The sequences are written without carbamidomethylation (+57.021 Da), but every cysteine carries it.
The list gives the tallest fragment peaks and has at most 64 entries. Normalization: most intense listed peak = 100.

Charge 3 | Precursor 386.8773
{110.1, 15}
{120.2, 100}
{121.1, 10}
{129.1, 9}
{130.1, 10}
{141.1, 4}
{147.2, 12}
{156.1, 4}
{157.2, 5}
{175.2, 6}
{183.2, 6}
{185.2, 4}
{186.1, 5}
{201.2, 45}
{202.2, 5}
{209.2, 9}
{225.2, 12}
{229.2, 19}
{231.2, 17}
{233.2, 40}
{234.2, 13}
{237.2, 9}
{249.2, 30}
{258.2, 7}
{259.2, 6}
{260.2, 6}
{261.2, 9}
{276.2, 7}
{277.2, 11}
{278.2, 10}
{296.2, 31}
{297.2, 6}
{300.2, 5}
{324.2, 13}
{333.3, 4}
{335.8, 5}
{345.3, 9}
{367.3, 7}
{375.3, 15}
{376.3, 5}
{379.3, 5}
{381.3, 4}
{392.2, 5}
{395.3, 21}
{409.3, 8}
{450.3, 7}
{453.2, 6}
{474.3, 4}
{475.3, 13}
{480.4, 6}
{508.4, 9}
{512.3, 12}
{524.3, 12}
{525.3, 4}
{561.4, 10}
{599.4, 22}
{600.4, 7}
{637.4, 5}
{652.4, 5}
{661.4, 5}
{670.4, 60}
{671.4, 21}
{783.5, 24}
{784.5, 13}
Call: VEFLASHVEK, 99%
Modified residues: none
Monoisotopic mass: 1157.6081 Da
Error: +1.7 ppm
Precursor neutral mass: 1157.610 Da
Residues the ladder does not order: V1-E2
Labelled peaks: 147.2 -> y1+, 276.2 -> y2+, 375.3 -> y3+, 512.3 -> y4+, 599.4 -> y5+, 300.2 -> y5++, 670.4 -> y6+, 335.8 -> y6++, 783.5 -> y7+, 392.2 -> y7++, 229.2 -> b2+, 324.2 -> b6++, 129.1 -> y1-H2O+, 130.1 -> y1-NH3+, 258.2 -> y2-H2O+, 652.4 -> y6-H2O+, 201.2 -> a2+, 110.1 -> imm H, 120.2 -> imm F, 600.4 -> y5+ M+1, 671.4 -> y6+ M+1

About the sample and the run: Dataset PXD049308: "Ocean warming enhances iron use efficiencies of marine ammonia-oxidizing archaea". The sample material stems from Nitrosopumilus maritimus SCM1. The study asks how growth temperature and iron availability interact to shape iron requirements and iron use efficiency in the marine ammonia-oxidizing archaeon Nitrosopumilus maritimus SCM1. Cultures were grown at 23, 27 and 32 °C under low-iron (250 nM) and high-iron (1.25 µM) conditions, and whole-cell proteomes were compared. Experimental condition: strain: SCM1; material: whole cells; medium: trace metal clean medium with 1 mM ammonia. Proteolysis was carried out with trypsin. Spectrometer: Orbitrap Fusion. Fragment m/z values are accurate only to about 0.5.